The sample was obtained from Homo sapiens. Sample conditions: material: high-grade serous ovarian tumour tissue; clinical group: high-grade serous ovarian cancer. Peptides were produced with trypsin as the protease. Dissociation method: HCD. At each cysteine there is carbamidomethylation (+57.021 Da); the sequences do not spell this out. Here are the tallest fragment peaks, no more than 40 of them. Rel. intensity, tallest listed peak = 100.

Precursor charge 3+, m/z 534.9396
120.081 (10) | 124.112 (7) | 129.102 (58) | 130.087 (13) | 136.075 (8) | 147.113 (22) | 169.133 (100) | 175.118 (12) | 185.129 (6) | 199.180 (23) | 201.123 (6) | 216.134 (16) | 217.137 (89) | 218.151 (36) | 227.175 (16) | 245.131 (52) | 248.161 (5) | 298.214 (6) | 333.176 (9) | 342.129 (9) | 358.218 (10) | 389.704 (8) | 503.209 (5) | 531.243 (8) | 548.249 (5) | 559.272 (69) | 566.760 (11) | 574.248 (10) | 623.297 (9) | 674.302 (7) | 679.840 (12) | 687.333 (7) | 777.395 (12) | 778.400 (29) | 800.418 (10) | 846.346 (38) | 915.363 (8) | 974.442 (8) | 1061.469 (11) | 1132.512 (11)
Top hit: LMLLASKGDDPEDAK
Probability correct: 99%
PTMs: none; Calculated mass: 1601.7971 Da; Precursor error: -0.1 ppm; Matched intensity: 70%; Bond coverage: 11 of 14; Neutral mass: 1601.797 Da
Ions assigned:
y1-18 129.102
y1-17 130.087
y1 147.113
internal-LA 185.129
internal-LL-28 199.180
y2-17 201.123
internal-SK 216.134
a2 217.137
y2 218.151
internal-LL 227.175
b2 245.131
internal-LLA 298.214
y3 333.176
internal-DPE 342.129
b3 358.218
y10^2+ 531.243
y5 559.272
y11^2+ 566.760
y12^2+ 623.297
y6 674.302
y13^2+ 679.840
y8 846.346
y9 974.442
y10 1061.469
y11 1132.512